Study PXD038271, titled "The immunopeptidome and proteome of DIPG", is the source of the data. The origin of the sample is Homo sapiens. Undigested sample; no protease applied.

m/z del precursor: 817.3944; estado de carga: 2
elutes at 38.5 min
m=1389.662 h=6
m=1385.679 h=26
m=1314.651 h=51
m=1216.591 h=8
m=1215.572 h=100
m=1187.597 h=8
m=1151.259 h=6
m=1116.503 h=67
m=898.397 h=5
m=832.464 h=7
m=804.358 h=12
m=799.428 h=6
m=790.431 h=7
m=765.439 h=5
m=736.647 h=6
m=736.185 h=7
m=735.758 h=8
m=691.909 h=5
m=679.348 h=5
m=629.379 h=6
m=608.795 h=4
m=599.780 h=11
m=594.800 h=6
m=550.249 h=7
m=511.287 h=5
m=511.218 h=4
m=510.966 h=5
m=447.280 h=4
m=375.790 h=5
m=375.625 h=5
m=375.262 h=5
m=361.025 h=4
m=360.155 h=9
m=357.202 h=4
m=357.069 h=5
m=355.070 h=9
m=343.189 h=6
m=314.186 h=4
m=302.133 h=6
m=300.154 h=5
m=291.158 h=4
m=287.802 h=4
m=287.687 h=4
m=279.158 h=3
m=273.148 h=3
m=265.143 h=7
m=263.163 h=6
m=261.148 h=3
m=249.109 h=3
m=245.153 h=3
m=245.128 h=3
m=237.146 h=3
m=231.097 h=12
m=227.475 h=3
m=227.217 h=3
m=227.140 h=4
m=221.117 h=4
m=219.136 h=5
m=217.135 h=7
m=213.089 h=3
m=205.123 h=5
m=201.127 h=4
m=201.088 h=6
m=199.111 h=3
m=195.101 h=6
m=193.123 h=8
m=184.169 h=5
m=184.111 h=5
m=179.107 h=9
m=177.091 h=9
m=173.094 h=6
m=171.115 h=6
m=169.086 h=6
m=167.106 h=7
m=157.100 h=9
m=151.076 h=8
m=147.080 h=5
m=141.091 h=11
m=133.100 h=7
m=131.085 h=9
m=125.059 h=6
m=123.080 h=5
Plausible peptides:
1. PFDNSSRPSQVVAET, probability 0.98
Precursor mass error: -0.1 ppm | Intensity explained: 48% | Cleavages seen: 7 of 14 | Observed mass: 1632.774 Da
Ion assignments: 1215.572 [b11]; 1116.503 [b10]; 1314.651 [b12]; 1385.679 [b13]; 231.097 [y2-H2O]; 804.358 [b7]; 599.780 [b11-NH3++]; 360.155 [b3]; 550.249 [b10-NH3++]; 217.135 [a2]; 302.133 [y3-H2O]; 201.088 [internal-AE]; 1389.662 [y13]; 300.154 [internal-VAE]; 511.287 [internal-PSQVV]; 249.109 [y2]; 245.128 [b2]